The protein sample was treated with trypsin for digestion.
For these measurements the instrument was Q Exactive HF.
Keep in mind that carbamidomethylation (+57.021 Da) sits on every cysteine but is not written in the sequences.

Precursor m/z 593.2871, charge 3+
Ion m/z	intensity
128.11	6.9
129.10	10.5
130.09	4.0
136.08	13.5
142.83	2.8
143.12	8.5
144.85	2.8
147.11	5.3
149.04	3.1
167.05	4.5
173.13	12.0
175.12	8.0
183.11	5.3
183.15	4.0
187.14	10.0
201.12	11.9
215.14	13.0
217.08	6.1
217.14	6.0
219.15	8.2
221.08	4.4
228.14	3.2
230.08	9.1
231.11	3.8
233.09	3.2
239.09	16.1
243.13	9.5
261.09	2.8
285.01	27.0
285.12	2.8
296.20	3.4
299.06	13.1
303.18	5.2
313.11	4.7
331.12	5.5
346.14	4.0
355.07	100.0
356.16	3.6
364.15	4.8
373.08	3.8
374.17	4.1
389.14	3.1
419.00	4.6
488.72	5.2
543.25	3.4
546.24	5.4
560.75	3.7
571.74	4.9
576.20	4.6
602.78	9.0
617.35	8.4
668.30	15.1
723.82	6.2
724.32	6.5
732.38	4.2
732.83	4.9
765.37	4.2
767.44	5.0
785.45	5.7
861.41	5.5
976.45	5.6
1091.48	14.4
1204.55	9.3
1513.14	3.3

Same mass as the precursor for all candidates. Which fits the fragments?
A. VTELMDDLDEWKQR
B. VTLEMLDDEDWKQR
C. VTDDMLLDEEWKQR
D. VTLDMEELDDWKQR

Select B (VTLEMLDDEDWKQR). Ion matches (b and y): 8 for A, 14 for B, 4 for C and 6 for D.

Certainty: confident, 99%
Ion assignments: 668.30: y10++, 1091.48: y8, 173.13: a2, 201.12: b2, 1204.55: y9, 602.78: y9++, 617.35: y4, 175.12: y1, 724.32: y11-NH3++, 723.82: y11-H2O++, 976.45: y7, 861.41: y6, 546.24: y8++, 183.11: b2-H2O, 303.18: y2, 488.72: y7++, 732.83: y11++, 732.38: y5, 374.17: internal-LEM, 356.16: internal-LEM-H2O, 296.20: b3-H2O